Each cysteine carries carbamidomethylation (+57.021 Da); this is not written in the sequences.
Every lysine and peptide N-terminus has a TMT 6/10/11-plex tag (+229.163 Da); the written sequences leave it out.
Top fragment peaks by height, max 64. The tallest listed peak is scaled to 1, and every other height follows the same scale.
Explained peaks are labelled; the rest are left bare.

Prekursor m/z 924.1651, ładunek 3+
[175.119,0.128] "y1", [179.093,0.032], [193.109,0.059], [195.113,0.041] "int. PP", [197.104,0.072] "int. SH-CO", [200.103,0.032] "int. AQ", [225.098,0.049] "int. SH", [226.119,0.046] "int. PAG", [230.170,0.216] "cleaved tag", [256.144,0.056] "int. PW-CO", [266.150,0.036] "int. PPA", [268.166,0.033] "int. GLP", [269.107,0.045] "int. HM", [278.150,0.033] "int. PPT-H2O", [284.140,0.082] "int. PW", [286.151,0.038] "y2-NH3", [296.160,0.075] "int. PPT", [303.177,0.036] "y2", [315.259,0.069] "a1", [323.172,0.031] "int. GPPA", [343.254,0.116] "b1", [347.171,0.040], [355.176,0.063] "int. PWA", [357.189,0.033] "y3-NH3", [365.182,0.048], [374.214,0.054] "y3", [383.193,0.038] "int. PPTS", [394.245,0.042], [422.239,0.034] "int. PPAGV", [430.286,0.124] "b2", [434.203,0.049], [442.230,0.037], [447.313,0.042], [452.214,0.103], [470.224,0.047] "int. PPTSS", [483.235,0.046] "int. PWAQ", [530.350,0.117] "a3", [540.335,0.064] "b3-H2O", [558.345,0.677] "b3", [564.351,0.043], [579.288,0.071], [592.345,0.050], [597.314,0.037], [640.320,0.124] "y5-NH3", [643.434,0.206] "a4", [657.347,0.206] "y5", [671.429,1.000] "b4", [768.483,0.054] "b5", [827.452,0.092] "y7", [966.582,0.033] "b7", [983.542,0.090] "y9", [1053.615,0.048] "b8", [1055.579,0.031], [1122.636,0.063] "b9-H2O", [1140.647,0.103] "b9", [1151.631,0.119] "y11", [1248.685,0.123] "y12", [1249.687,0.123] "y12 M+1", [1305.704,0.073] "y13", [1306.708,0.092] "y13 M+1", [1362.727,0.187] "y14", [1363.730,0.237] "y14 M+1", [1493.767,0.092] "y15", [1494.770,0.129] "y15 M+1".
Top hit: LSQLPPTSSHMGGPPAGVGLPWAQR
Estimated probability: 99%
Alternatives: none
PTMs: only the fixed ones; Chemical formula: C121[13C]4H197N34[15N]O34S; Theoretical neutral mass: 2769.4587 Da; Bond coverage: 19 of 24; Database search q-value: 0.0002; From protein: IQ motif and SEC7 domain-containing protein 2 (Iqsec2, Q5DU25); Residues: 261-285; Species: Mus musculus; Measured neutral mass: 2769.473 Da; Order not fixed by the main ion series: P6-T7, P15-A16, G17-V18, G19-L20, P21-W22

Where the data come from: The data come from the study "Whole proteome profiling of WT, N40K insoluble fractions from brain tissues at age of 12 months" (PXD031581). The material is from Mus musculus. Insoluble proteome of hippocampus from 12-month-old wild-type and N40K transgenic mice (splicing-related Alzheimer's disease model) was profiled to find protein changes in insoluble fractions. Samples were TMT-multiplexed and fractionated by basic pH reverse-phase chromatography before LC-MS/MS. Conditions of this sample: run type: fraction series; material: hippocampus; time: 12 months of age; extract: RIPA-insoluble fraction (8 M urea, 2% SDS); tmt mix: wild type and N40K transgenic; fraction: 25. Digestion was done with trypsin. Note that the data were acquired on Q Exactive HF with HCD fragmentation.